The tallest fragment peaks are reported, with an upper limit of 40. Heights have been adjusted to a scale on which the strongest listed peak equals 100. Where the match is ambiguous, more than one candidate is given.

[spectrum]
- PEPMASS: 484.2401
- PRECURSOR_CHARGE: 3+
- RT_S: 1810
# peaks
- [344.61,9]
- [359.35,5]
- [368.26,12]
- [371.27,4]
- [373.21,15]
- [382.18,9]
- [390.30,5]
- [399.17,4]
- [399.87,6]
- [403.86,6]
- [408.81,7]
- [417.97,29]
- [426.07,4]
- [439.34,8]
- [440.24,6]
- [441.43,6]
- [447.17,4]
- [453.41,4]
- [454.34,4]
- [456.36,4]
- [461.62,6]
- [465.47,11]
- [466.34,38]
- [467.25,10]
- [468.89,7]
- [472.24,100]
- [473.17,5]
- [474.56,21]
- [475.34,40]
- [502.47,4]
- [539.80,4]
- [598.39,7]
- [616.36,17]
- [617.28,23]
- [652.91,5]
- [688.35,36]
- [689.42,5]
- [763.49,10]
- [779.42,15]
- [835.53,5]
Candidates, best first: {"KELGSTFADEPEK": 0.99}
Modified residues: none
Calculated mass: 1449.6987 Da
Bond coverage: 7 of 12
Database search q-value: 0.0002
Protein match: Small ribosomal subunit protein eS1 (rps3ae, A0A8T5CTT4)
Taxon: Haloferax volcanii
Measured neutral mass: 1449.698 Da
Order taken from the database: K1-L3, G4-S5, P11-K13
Peak labels: {"y3": 373.21, "y5": 617.28, "y6": 688.35, "y6++": 344.61, "y7": 835.53, "y8++": 468.89, "b3": 371.27, "b6": 616.36, "b7": 763.49, "b7++": 382.18, "b8++": 417.97, "b9++": 475.34, "b10++": 539.80, "b6-H2O": 598.39, "b9-H2O++": 466.34, "y6 isotope": 689.42}

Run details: In terms of species, the sample is from Haloferax volcanii. Sample conditions: strain: H66; genotype: wild type; material: cells; extract: cytosolic fraction; medium: Hv-Ca medium with uracil; time: exponential phase (OD650 0.6-0.74). The proteins had been digested by trypsin. Fragmentation by CID; spectra measured on LTQ Orbitrap Velos. The fragment scans are low resolution (about ±0.5 m/z).